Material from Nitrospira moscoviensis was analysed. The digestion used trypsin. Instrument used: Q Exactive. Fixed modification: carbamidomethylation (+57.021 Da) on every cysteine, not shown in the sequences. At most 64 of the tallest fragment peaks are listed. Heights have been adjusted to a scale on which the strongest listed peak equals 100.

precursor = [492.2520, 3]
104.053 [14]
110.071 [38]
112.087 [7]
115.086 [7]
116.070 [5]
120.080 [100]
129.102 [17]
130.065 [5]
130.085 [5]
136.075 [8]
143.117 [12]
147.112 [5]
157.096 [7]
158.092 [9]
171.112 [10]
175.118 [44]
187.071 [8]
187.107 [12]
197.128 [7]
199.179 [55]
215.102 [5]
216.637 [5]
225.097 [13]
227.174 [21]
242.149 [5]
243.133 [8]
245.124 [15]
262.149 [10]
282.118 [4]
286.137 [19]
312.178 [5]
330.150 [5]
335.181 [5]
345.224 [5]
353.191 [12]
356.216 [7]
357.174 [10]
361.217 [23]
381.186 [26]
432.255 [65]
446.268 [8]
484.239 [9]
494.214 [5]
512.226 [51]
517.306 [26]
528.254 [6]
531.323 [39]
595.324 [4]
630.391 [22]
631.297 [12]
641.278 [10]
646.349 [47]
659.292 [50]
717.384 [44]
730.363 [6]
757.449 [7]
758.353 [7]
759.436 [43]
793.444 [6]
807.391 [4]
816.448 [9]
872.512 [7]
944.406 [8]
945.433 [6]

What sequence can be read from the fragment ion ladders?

In neutral form, the 3+ precursor at m/z 492.2520 has a mass of 1473.734 Da.

Series: y; read from: C-terminus; start: water plus a proton (19.018):
y1 175.118: +156.100 = R
y2 262.149: +87.031 = S
y3 361.217: +99.068 = V
y4 432.255: +71.038 = A
y5 531.323: +99.068 = V
y6 646.349: +115.026 = D
y7 717.384: +71.035 = A
y8 816.448: +99.064 = V
From the last y ion up to MH+: 658.29 = a stretch of undetermined residues

Reading from the N-terminal end, the b series starts at a proton (1.007):
b2 225.097: +224.090 = a mass that would fit H + S
b3 282.118: +57.021 = G
b4 381.186: +99.068 = V
b5 512.226: +131.040 = M
b6 659.292: +147.066 = F

The steps fix <224.090>GVMFVADVAVSR, where a mass stands for residues that they leave open.

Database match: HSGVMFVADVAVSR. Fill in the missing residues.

224.090: HS, 224.091 by calculation
Peptide mass: 1473.740 Da (calculated).

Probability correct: 0.99
Interpreted peaks: 175.12: y1, 262.15: y2, 361.22: y3, 432.26: y4, 531.32: y5, 646.35: y6, 717.38: y7, 816.45: y8, 225.10: b2, 282.12: b3, 381.19: b4, 512.23: b5, 659.29: b6, 330.15: b6^2+, 158.09: y1-17, 245.12: y2-17, 494.21: b5-18, 641.28: b6-18, 353.19: a4, 631.30: a6, 129.10: int GV-28, 143.12: int VA-28, 157.10: int GV, 171.11: int VA, 187.07: int AD, 187.11: int VS, 215.10: int DV, 286.14: int VAD, 357.17: int ADVA, 104.05: imm M, 110.07: imm H, 112.09: imm R-17, 120.08: imm F